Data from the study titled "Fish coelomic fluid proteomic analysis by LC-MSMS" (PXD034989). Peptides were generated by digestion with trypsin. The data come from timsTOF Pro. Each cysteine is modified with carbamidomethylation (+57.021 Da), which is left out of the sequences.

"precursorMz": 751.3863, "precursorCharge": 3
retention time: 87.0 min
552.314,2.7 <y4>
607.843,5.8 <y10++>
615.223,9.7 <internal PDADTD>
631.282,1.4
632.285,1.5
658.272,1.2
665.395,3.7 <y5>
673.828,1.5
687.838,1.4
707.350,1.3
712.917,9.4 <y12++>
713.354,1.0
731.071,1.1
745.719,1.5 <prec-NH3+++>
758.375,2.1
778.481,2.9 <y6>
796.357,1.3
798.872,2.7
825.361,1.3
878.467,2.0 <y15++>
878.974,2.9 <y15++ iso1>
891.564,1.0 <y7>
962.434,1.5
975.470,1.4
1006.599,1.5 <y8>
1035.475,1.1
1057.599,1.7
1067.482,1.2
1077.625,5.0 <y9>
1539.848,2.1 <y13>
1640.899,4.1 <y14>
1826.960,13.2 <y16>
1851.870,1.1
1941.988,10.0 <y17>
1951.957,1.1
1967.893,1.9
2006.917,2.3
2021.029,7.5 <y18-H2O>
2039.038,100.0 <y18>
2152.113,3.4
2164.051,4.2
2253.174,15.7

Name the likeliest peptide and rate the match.
VNPDADTDPLHADLLLYITR (99%)

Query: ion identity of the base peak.
The signal at m/z 2039.038 corresponds to y18, namely the last 18 residues (PDADTDPLHADLLLYITR), charge 1+.

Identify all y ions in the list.
y4, y5, y6, y7, y8, y9, y10, y12, y13, y14, y15, y16, y17 and y18.

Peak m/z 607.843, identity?
m/z: 607.843 | Ion: y10++ | Description: the last 10 residues (HADLLLYITR), charge 2+

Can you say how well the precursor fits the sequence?
The calculated m/z equals 751.3901; accordingly, the error equals -5.1 ppm.